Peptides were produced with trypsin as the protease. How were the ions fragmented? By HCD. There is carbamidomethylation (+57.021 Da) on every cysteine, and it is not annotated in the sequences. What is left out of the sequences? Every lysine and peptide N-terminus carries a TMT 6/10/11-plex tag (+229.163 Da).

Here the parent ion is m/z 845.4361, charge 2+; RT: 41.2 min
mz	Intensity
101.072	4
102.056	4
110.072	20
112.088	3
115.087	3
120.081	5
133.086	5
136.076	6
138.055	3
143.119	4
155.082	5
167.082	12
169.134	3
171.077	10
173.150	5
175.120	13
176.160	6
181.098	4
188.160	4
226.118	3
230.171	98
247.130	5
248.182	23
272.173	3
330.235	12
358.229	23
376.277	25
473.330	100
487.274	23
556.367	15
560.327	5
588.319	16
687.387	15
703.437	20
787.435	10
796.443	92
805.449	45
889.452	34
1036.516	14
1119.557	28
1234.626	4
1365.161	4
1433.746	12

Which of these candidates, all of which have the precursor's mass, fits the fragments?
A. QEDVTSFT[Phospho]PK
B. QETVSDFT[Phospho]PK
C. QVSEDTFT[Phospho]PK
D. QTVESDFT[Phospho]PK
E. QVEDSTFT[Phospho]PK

Option B. Compare the matched b and y ions: 6 for A, 8 for B, 5 for C, 6 for D and 5 for E.

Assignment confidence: near certain, 99%
Ions assigned:
376.28,y1
473.33,y2
358.23,b1
487.27,b2
588.32,b3
687.39,b4
889.45,b6
1036.52,b7
556.37,y3-H3PO4
703.44,y4-H3PO4
1119.56,b8-H3PO4
330.24,a1
560.33,a3
796.44,precursor-H3PO4++
101.07,immonium Q
102.06,immonium E
120.08,immonium F
230.17,whole tag